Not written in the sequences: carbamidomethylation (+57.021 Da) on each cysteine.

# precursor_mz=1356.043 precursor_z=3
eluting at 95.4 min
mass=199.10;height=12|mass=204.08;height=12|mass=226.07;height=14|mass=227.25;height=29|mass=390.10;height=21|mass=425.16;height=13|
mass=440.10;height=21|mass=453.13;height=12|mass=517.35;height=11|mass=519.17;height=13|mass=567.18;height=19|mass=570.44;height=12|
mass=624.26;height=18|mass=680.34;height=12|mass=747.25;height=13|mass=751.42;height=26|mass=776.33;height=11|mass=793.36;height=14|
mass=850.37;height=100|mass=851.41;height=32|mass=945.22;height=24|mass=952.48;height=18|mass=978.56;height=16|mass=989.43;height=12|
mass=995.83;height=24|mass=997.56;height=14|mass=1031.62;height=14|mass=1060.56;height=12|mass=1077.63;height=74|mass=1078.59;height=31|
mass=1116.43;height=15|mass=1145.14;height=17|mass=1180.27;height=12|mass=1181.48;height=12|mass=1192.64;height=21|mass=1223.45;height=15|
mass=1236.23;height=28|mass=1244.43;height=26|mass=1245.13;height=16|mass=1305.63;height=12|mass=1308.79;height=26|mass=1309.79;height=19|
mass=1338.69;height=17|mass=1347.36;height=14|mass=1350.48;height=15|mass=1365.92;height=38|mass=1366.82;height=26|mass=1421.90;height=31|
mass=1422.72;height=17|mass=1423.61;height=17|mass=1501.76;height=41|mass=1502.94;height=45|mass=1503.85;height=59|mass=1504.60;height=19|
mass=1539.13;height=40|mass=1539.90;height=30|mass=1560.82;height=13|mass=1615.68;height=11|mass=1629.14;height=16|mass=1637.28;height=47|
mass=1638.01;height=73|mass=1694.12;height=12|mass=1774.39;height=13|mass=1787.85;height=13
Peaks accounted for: [(440.10, "y3 +HQR"), (624.26, "y5 +AI"), (850.37, "y7 +PE"), (978.56, "y8 +K"), (1077.63, "y9 +V"), (1192.64, "y10 +D"), (1305.63, "y11 +L"), (1501.76, "y13 +PV"), (751.42, "y13^2"), (995.83, "y18^2"), (1031.62, "y19^2 +A"), (1116.43, "y21^2 +GL"), (1145.14, "y22^2 +G"), (1244.43, "y24^2 +QA"), (1365.92, "y26^2 +IE"), (1421.90, "y27^2 +I"), (1503.85, "y28^2 +Y"), (1539.13, "y29^2 +A"), (1637.28, "y31^2 +PV"), (1774.39, "y33^2 +CN"), (227.25, "b2 +LL"), (390.10, "b3 +Y"), (519.17, "b4 +E"), (793.36, "b6 +CN"), (989.43, "b8 +PV"), (1223.45, "b10 +AY"), (776.33, "b6-NH3"), (1560.82, "b13-H2O"), (199.10, "a2"), (1060.56, "b9 or y9-NH3"), (851.41, "y7 isotope"), (1078.59, "y9 isotope")]
Top hit: LLYECNPVAYIIEQAGGLATTGTQ[Deamidated]PVLDVKPEAIHQR, 0.65; LLYECNPVAYIIEQAGGLATTGTQPVLDVKPEAIHQR as its M+1 isotope, 0.15
Deamidation and a 13C precursor both add about 1 Da.

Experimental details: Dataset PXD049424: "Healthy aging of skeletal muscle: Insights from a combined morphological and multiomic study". The material is from Homo sapiens. Label-free proteomic profiling of healthy human skeletal muscle biopsies from two groups, to describe molecular differences in muscle under physiological conditions. The proteomes of the two groups were compared as part of a combined morphological, transcriptomic and proteomic study. Conditions of this sample: material: skeletal muscle biopsy; clinical group: healthy (no neuromuscular disorder); extract: whole tissue protein lysate, tryptic digest. Peptides were generated by digestion with trypsin. Mass spectrometer Orbitrap Fusion Lumos, fragmentation HCD. Fragments were measured at unit resolution, so match them within 0.5 m/z.